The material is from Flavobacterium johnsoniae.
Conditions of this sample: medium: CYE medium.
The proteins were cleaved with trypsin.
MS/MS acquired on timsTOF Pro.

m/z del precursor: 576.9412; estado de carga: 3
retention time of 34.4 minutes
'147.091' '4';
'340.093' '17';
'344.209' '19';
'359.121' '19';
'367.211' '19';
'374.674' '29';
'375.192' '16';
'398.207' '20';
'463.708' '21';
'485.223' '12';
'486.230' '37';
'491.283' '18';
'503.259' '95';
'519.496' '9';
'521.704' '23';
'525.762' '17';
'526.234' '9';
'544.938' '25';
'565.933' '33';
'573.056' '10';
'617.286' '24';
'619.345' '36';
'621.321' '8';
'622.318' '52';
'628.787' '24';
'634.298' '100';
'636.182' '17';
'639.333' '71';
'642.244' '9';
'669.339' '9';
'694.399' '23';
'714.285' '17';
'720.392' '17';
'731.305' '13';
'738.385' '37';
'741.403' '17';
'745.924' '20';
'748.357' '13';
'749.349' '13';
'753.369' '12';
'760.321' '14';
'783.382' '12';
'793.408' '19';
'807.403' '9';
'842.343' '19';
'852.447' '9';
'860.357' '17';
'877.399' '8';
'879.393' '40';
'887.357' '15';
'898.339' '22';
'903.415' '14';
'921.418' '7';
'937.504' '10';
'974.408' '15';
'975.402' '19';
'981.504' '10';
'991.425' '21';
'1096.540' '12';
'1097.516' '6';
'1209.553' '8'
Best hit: MGHVTIVNENMQEAR
Certainty: very strong, 99%
Modified residues: none
Formula: C70H117N23O24S2
Mass error: -3.8 ppm
Intensity explained: 40%
Bonds covered: 8 of 14
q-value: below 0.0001
Organism: Flavobacterium johnsoniae
Interpreted peaks: 374.674 [y6++]; 375.192 [y3]; 486.230 [y4-NH3]; 503.259 [y4]; 526.234 [b5]; 621.321 [b6-H2O]; 634.298 [y5]; 639.333 [b6]; 720.392 [b7-H2O]; 731.305 [y6-NH3]; 738.385 [b7]; 852.447 [b8]; 860.357 [y7-NH3]; 877.399 [y7]; 974.408 [y8-NH3]; 991.425 [y8]; 1209.553 [b11-NH3]